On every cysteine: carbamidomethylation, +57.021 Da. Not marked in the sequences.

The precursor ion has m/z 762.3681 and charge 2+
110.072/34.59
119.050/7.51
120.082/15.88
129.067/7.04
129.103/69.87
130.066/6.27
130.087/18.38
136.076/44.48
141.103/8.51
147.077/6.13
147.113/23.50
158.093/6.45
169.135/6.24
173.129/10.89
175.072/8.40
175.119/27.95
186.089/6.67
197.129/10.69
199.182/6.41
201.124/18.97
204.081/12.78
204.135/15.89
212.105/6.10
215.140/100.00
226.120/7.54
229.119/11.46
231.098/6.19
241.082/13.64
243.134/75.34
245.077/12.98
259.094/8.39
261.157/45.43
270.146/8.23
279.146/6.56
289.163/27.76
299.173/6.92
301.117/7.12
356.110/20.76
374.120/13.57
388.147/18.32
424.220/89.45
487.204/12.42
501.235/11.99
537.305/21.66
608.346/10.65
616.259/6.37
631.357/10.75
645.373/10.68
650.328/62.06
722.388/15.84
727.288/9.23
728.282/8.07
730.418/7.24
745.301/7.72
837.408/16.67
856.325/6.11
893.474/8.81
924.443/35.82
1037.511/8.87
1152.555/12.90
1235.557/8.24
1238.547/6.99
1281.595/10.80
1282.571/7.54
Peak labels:
  147.113 y1 +K
  204.135 y2 +G
  261.157 y3 +G
  424.220 y4 +Y
  537.305 y5 +I
  608.346 y6 +A
  722.388 y7 +N
  837.408 y8 +D
  924.443 y9 +S
  1152.555 y11 +DL
  1281.595 y12 +E
  243.134 b2 +IE
  487.204 b4 +ED
  129.103 y1-H2O
  130.087 y1-NH3
  215.140 a2
  158.093 int. NA-CO
  173.129 int. LS-CO
  186.089 int. NA
  201.124 int. LS
  229.119 int. DL
  231.098 int. EE-CO
  241.082 int. EE-H2O
  245.077 int. ED
  259.094 int. EE
  299.173 int. NAI
  301.117 int. DNA
  356.110 int. EED-H2O
  374.120 int. EED
  388.147 int. SDNA
  136.076 imm. Y
Sequence: IEEDLSDNAIYGGK (99%)
Mods: none; Elemental formula: C65H102N16O26; Error: +4.3 ppm; Cleavages seen: 12 of 13; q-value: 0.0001; Order not fixed by the main ion series: I1-E2

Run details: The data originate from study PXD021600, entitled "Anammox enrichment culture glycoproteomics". Species in the dataset: Candidatus Kuenenia stuttgartensis and Candidatus Brocadia sapporoensis. Recorded for this sample: material: enrichment culture biomass. Enzyme used for proteolysis: trypsin. Fragmentation by HCD; spectra measured on Q Exactive.